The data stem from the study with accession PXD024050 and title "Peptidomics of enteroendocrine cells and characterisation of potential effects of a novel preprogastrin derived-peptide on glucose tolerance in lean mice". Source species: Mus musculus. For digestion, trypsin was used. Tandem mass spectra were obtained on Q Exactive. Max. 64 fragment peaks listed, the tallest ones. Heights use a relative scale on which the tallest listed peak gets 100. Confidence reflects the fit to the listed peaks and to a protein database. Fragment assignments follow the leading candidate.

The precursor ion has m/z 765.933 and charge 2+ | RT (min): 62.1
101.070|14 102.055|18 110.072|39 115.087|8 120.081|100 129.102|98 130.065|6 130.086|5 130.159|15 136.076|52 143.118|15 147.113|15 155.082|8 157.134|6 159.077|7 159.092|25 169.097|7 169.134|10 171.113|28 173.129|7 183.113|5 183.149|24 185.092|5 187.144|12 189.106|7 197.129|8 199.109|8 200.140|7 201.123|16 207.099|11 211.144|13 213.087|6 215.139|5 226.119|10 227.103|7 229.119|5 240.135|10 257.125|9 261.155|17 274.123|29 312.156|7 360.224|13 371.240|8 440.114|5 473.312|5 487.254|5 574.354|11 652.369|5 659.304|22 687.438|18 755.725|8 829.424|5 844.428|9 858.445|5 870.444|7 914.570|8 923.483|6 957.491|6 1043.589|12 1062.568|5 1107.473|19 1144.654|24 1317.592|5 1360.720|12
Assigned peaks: {"imm(Q)": 101.070, "imm(E)": 102.055, "y1-H2O": 129.102, "y1-NH3": 130.086, "a2": 143.118, "y1": 147.113, "b2": 171.113, "y2": 261.155, "b3": 274.123, "y3": 360.224, "y4": 473.312, "y5": 574.354, "y6": 687.438, "b8": 844.428, "y8": 914.570, "b9": 957.491, "y9": 1043.589, "y10": 1144.654}
Suggested sequence: VACITEQVLTLVNK
Estimated probability: 99%
Molecular formula: C67H119N17O21S
Theoretical neutral mass: 1529.8487 Da
Organism: Mus musculus
Measured neutral mass: 1529.851 Da